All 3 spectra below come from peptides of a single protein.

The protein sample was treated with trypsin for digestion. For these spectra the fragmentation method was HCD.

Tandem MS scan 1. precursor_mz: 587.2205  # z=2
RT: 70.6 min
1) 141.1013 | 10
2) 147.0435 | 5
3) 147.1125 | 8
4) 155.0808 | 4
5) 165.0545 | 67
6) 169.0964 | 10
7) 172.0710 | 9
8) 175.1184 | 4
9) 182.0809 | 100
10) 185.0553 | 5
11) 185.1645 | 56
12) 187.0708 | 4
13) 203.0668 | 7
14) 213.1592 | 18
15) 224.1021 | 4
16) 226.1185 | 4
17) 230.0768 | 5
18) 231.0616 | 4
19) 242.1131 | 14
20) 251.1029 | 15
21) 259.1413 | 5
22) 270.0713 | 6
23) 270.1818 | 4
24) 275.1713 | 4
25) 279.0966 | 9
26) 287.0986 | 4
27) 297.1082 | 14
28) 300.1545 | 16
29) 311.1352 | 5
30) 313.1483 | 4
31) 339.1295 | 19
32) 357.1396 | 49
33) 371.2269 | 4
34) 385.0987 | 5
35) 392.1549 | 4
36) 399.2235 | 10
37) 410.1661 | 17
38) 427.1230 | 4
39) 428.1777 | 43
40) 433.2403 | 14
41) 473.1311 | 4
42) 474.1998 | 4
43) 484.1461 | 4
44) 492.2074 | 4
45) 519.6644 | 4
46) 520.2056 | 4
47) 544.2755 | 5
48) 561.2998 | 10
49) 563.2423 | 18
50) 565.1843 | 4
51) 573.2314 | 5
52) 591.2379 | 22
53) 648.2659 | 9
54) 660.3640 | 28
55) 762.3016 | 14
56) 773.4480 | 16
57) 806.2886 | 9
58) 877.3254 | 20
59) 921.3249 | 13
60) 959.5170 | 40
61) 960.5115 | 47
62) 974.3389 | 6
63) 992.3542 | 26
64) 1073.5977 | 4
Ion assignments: {"y1": 182.0809, "PGSD internal": 357.1396, "b5": 428.1777, "b10": 992.3542, "b6": 591.2379, "b9": 877.3254, "a6": 563.2423, "b5-H2O": 410.1661, "b8": 762.3016, "y2": 297.1082, "PGS internal": 242.1131, "a2": 141.1013, "b2": 169.0964, "b7": 648.2659, "y2-H2O": 279.0966, "b10-H2O": 974.3389, "b6-H2O": 573.2314, "GND internal": 287.0986, "y5-H2O": 565.1843, "b4": 313.1483, "b3": 226.1185, "PGS-H2O internal": 224.1021}
Sequence: APGSDYGNDDY
Est. probability: 98%
Probable second peptide in the scan: VLGEIVQSAQK, charge 2, m/z 586.34; its peaks: y1 147.1125, b2 213.1592, b3 270.1818, y2 275.1713, b4 399.2235, y4 433.2403, y5 561.2998, y6 660.3640, y7 773.4480, y9 959.5170

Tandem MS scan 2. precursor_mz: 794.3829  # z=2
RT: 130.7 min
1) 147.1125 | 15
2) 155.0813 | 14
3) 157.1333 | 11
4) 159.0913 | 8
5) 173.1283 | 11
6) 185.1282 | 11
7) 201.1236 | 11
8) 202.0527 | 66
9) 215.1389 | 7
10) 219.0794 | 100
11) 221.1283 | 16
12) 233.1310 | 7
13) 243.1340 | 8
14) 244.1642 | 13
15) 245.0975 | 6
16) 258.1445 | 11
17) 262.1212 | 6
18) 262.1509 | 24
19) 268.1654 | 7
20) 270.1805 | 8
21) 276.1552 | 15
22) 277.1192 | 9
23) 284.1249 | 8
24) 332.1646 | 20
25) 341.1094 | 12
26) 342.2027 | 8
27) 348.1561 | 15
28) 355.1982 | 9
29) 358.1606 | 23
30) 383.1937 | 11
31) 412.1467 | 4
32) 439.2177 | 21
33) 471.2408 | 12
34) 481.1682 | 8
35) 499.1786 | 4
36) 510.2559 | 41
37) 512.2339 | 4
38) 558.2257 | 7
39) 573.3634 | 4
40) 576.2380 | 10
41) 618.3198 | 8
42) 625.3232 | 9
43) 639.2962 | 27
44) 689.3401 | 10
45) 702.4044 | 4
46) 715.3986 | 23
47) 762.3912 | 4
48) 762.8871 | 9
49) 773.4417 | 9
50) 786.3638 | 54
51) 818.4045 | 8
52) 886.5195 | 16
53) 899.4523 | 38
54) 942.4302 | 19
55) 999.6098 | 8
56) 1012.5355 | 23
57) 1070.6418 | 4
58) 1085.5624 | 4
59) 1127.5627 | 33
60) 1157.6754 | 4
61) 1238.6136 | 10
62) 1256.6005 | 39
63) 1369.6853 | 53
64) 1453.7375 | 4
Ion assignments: {"b2": 219.0794, "y6": 786.3638, "y11": 1369.6853, "y4": 510.2559, "y10": 1256.6005, "y7": 899.4523, "y9": 1127.5627, "y5": 639.2962, "y8": 1012.5355, "IED internal": 358.1606, "y3": 439.2177, "b3": 332.1646, "y2": 276.1552, "y1": 147.1125, "FEA internal": 348.1561, "b2-CH4SO": 155.0813, "IEDL internal": 471.2408, "y2-H2O": 258.1445, "b5": 576.2380, "FE internal": 277.1192, "IE internal": 243.1340, "DLI internal": 342.2027, "b3-CH4SO": 268.1654, "b5-H2O": 558.2257, "IE-CO internal": 215.1389, "b5-CH4SO": 512.2339}
Sequence: AM(+15.99)IEDLIFEAYEK
Est. probability: 99%

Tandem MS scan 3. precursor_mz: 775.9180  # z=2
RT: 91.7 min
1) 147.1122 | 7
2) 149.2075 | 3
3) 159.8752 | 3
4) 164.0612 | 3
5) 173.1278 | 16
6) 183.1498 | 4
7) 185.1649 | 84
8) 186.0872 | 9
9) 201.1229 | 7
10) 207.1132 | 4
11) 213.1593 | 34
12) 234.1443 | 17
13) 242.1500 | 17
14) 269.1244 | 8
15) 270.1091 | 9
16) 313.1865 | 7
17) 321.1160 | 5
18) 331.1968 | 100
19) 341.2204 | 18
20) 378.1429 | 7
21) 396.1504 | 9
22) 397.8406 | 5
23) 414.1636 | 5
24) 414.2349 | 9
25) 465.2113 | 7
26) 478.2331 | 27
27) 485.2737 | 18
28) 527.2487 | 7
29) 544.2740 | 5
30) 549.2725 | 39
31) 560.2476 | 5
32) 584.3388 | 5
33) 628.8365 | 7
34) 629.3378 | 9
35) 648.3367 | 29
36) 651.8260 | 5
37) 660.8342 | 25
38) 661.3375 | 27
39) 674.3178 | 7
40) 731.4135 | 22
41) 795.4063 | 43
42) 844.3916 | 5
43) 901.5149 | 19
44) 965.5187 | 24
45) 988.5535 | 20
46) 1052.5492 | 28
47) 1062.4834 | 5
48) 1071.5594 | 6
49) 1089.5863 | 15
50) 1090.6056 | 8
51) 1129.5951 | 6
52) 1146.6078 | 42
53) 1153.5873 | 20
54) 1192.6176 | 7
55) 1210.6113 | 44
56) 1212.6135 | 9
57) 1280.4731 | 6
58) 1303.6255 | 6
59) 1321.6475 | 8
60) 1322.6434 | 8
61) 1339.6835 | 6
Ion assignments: {"y3": 331.1968, "a2": 185.1649, "y12": 1210.6113, "y7": 795.4063, "y12-CH4SO": 1146.6078, "y5": 549.2725, "b2": 213.1593, "y6": 648.3367, "y10": 1052.5492, "y13-H2O++ 13C": 661.3375, "y4": 478.2331, "y13-H2O++": 660.8342, "y9": 965.5187, "y11": 1153.5873, "y9-CH4SO": 901.5149, "b3": 341.2204, "y5-CH4SO": 485.2737, "y2": 234.1443, "IQ internal": 242.1500, "y11-CH4SO": 1089.5863, "QG internal": 186.0872, "y4-CH4SO": 414.2349, "y13-NH3 13C": 1322.6434, "y13-NH3": 1321.6475, "y1": 147.1122, "y3-H2O": 313.1865, "y6-CH4SO": 584.3388}
Sequence: VIQGTSGLFVAM(+15.99)PSK
Est. probability: 99%

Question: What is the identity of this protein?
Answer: Putative septation protein SpoVG (spoVG, Q6MJH6, Bdellovibrio bacteriovorus).

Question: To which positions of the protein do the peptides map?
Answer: VIQGTSGLFVAMPSK (35-49), AMIEDLIFEAYEK (69-81), APGSDYGNDDY (98-108).

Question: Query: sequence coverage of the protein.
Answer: The peptides cover 39 of the 108 residues, i.e. 36%.